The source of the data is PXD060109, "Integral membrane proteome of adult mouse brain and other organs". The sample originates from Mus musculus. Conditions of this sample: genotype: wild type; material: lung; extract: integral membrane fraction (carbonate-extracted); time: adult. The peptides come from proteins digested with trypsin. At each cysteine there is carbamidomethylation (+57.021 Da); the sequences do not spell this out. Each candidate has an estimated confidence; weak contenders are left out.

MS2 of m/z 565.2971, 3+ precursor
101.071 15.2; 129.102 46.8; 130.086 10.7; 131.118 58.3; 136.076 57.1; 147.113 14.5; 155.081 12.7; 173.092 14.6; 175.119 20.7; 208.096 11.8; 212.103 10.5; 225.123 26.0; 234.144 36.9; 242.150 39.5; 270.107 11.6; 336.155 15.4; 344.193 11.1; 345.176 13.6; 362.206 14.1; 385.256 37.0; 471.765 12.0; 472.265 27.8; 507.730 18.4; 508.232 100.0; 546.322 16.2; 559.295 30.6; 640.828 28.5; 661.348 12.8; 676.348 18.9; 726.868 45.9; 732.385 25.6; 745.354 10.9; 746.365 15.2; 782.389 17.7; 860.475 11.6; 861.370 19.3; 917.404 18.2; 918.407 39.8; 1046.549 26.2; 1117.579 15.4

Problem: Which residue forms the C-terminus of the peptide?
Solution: Lysine (K).

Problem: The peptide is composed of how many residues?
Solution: It contains 16 residues.

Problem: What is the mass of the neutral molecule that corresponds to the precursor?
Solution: First m/z − 1.00728, then × 3: 1692.869 Da.

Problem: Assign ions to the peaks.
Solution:
  147.113 y1
  234.144 y2
  362.206 y3
  546.322 y5
  661.348 y6
  732.385 y7
  860.475 y8
  1046.549 y10
  1117.579 y11
  559.295 y11++
  640.828 y12++
  676.348 y13++
  726.868 y14++
  242.150 b2
  129.102 y1-H2O
  130.086 y1-NH3
  344.193 y3-H2O
  345.176 y3-NH3
  173.092 y3-NH3++
  782.389 y15-NH3++
  225.123 b2-NH3
  336.155 internal-TAY
  101.071 Q immonium
  136.076 Y immonium

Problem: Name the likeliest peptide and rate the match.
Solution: LQTAYAGEKADAIQSK
Confidence: 99%

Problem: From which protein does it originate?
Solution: Spectrin beta chain, erythrocytic (Sptb, P15508), residues 1853 to 1868.

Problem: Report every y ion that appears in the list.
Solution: y1, y2, y3, y5, y6, y7, y8, y10, y11, y12, y13 and y14.

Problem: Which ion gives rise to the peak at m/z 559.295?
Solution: That peak, m/z 559.295, is y11++: the last 11 residues (AGEKADAIQSK), charge 2+.

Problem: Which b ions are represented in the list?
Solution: b2.